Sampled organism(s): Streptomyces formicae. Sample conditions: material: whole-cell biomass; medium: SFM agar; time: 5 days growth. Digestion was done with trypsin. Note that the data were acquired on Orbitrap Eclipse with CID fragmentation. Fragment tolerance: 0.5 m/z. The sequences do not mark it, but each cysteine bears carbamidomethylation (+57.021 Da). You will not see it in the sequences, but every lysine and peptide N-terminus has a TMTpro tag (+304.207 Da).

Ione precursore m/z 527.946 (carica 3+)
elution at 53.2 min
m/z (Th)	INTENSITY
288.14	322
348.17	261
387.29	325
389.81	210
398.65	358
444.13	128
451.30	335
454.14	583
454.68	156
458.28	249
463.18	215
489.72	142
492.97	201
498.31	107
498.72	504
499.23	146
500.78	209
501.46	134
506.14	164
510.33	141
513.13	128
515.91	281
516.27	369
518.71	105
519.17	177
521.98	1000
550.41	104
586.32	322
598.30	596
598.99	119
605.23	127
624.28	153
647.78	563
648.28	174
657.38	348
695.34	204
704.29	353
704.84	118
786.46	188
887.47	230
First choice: GM[Oxidation]DATEAQAVLR (0.99)
Monoisotopic mass: 1580.8153 Da | Explained intensity: 61% | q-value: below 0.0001 | Source protein: Large ribosomal subunit protein uL22 (rplV, A0A291QE21) | Position in protein: 26-37 | Neutral mass: 1580.816 Da | Residues whose order the peaks leave open: G1-D3
What each peak is:
288.14 → y2
387.29 → y3
458.28 → y4
586.32 → y5
657.38 → y6
786.46 → y7
887.47 → y8
444.13 → y8^2
624.28 → b3
695.34 → b4
463.18 → b6^2
498.72 → b7^2
598.30 → b9^2
647.78 → b10^2
704.29 → b11^2
454.14 → b6-H2O^2
489.72 → b7-H2O^2
521.98 → precursor-H2O^3